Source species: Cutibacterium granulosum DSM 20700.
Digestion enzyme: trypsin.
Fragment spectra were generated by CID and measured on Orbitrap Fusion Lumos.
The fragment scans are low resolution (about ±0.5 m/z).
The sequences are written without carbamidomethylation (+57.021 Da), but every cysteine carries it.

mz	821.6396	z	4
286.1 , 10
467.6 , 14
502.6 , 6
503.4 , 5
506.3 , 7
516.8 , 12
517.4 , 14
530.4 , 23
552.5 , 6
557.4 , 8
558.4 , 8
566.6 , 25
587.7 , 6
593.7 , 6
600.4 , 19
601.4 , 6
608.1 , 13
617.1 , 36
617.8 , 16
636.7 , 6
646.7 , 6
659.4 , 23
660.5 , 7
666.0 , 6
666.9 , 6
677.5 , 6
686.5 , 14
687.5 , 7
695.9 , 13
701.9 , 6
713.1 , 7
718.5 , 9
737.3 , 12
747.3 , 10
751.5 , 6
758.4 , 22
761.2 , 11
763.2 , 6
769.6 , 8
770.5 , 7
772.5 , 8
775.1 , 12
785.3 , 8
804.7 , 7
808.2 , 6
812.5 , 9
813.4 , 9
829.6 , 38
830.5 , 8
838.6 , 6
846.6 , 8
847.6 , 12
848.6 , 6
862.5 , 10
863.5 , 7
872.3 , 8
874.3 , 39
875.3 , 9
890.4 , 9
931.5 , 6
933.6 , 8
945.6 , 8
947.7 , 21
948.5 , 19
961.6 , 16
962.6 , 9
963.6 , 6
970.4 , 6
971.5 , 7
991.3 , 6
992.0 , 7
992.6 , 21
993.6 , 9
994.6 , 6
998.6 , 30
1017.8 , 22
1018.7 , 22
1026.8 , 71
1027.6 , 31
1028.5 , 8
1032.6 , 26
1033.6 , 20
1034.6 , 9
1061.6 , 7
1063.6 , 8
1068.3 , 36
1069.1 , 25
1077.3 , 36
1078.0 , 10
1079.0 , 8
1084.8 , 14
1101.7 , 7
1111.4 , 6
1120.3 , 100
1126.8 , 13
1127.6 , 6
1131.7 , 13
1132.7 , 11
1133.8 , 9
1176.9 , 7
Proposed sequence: VWAPHAEAVAVTGTFDDWAAQPDGSKDDAQK
Estimated confidence: 0.90
Mods: none; Molecular formula: C145H211N39O49; Calculated mass: 3282.5218 Da; Matched intensity: 30%; Bond coverage: 8 of 30; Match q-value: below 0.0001; Protein's organism: Cutibacterium granulosum; Neutral mass: 3282.529 Da
Explained peaks:
286.1,b2
516.8,b10^2
566.6,b11^2
617.1,b12^2
695.9,b14^2
718.5,y20^3
769.6,b15^2
862.5,b8
863.5,b8 isotope
874.3,y16^2
947.7,y17^2
961.6,b9
962.6,b9 isotope
1026.8,y19^2
1032.6,b10
1033.6,b10 isotope
1077.3,y20^2
1126.8,y21^2
1131.7,b11
1132.7,b11 isotope